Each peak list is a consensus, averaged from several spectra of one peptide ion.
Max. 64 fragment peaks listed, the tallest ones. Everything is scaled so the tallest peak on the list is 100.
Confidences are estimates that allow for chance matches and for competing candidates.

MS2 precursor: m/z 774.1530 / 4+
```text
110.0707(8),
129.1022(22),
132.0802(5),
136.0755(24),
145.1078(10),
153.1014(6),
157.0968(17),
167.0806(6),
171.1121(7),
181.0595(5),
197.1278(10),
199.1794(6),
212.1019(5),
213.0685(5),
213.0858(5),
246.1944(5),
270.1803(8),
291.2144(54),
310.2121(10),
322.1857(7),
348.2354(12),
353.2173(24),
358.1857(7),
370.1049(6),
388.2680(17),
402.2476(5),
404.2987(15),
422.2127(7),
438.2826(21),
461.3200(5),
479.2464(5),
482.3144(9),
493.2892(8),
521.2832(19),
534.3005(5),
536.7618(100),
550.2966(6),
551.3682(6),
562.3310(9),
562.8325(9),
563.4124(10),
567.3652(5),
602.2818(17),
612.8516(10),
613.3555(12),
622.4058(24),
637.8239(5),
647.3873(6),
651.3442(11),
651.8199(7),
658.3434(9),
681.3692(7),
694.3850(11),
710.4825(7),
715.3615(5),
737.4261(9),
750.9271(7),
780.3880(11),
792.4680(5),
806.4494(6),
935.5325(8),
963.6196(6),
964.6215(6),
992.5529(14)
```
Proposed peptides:
1. (+144.10)-YNVHGIEDMVYQLYTC(+57.02)GPVFK(+144.10)K(+144.10) (99%)
PTMs: an iTRAQ 4-plex tag on the N-terminus, carbamidomethylation on C16, an iTRAQ 4-plex tag on K21 and an iTRAQ 4-plex tag on K22 | Formula: C134[13C]9H217N32[15N]3O37S2
Identified fragments: {"291.21": "y1", "563.41": "y2", "710.48": "y3", "963.62": "y6", "482.31": "y6^2+", "562.33": "y7^2+", "612.85": "y8^2+", "694.39": "y9^2+", "750.93": "y10^2+", "422.21": "b2", "521.28": "b3", "658.34": "b4", "715.36": "b5", "358.19": "b5^2+", "479.25": "b7^2+", "536.76": "b8^2+", "602.28": "b9^2+", "651.82": "b10^2+", "806.45": "y11-NH3^2+", "493.29": "a3", "171.11": "int GI", "197.13": "int PV", "110.07": "imm H", "136.08": "imm Y", "145.11": "intact tag", "562.83": "y7^2+ isotope", "613.36": "y8^2+ isotope", "964.62": "y6 isotope"}

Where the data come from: Organism: Plasmodium falciparum. Precursor fragmentation: HCD.